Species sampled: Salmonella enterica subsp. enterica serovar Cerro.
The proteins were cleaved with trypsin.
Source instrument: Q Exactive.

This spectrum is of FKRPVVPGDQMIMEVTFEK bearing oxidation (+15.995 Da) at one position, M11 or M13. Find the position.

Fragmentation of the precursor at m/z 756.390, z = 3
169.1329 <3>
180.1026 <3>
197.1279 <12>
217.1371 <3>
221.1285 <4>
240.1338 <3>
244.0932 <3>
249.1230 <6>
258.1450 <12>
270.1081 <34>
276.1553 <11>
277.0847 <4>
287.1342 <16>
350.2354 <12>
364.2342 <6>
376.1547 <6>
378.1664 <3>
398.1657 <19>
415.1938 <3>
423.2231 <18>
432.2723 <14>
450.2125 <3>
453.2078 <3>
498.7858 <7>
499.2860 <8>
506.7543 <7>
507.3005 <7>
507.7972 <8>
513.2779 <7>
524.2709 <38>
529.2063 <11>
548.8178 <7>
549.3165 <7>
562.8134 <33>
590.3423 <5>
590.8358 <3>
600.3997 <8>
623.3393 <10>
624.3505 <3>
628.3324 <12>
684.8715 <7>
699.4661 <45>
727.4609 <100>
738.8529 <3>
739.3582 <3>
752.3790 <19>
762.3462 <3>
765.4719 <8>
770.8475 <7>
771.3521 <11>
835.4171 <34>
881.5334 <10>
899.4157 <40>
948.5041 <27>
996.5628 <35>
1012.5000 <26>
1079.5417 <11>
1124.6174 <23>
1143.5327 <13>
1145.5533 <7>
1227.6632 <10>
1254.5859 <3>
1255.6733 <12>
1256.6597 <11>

With the modification at M13, the peptide reads FKRPVVPGDQMIM[Oxidation]EVTFEK. What is seen for b11++ at 628.3324, y7 at 899.4157 and y8 at 1012.5000 fits M13 and does not fit M11.

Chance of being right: 99%
Ion assignments:
727.46	b6
699.47	a6
899.42	y7
524.27	y4
996.56	b9
835.42	y7-CH4SO
270.11	internal PGD
562.81	b10++
948.50	y8-CH4SO
1012.50	y8
1124.62	b10
752.38	y6
398.17	internal PGDQ
423.22	y3
432.27	b3
1143.53	y9
628.33	b11++
258.15	y2-H2O
197.13	internal PV
1079.54	y9-CH4SO
529.21	internal PGDQM
771.35	y13++ M+1
276.16	y2
623.34	y5
881.53	b8
499.29	b9++ M+1
770.85	y13++
684.87	b12++
498.79	b9++
506.75	y8++
364.23	b6++
376.15	internal M[Oxidation]EV
249.12	internal TF
277.08	internal M[Oxidation]E
221.13	internal TF-CO
169.13	internal PV-CO
739.36	y13-CH4SO++ M+1
762.35	y13-NH3++
378.17	internal TFE
738.85	y13-CH4SO++
244.09	internal DQ
450.21	y7++